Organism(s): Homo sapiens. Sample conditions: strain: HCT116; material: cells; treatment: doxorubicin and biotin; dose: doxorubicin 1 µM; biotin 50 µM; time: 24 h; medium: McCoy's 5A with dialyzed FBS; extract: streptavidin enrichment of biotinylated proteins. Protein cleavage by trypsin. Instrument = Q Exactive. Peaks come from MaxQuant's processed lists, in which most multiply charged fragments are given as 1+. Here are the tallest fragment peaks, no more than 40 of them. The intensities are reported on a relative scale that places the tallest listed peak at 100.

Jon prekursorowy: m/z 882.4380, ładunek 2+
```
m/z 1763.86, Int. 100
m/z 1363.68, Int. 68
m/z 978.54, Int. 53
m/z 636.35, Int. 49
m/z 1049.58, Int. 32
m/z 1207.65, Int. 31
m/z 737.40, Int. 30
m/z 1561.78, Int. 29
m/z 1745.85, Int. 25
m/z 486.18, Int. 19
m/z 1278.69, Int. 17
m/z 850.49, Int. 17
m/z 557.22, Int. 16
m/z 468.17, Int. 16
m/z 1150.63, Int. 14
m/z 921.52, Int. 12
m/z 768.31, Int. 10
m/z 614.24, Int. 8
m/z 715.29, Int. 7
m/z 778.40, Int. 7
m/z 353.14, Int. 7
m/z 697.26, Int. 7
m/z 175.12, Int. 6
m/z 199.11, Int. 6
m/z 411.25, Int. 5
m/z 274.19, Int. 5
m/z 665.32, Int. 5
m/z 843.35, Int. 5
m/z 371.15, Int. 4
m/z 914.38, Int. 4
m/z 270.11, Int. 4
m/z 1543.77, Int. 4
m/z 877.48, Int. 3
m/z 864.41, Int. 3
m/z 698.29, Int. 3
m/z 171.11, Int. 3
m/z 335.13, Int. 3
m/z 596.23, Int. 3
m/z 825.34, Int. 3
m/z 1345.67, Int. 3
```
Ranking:
* [-17.0265]-QASTDAGTAGALTPQHVR (99%)
Mods: cyclisation to pyroglutamate on the N-terminus
Precursor error: +0.9 ppm
Share of listed intensity explained: 75%
Measured neutral mass: 1762.861 Da
Order taken from the database: Q1-S3, P14-Q15
Fragment matches: 171.11 internal TP-CO; 175.12 y1+; 199.11 internal TP; 270.11 b3+; 274.19 y2+; 353.14 b4-H2O+; 371.15 b4+; 411.25 y3+; 468.17 b5-H2O+; 486.18 b5+; 557.22 b6+; 596.23 b7-H2O+; 614.24 b7+; 636.35 y5+; 715.29 b8+; 737.40 y6+; 768.31 b9-H2O+; 825.34 b10-H2O+; 843.35 b10+; 850.49 y7+; 914.38 b11+; 921.52 y8+; 978.54 y9+; 1049.58 y10+; 1150.63 y11+; 1207.65 y12+; 1278.69 y13+; 1763.86 p+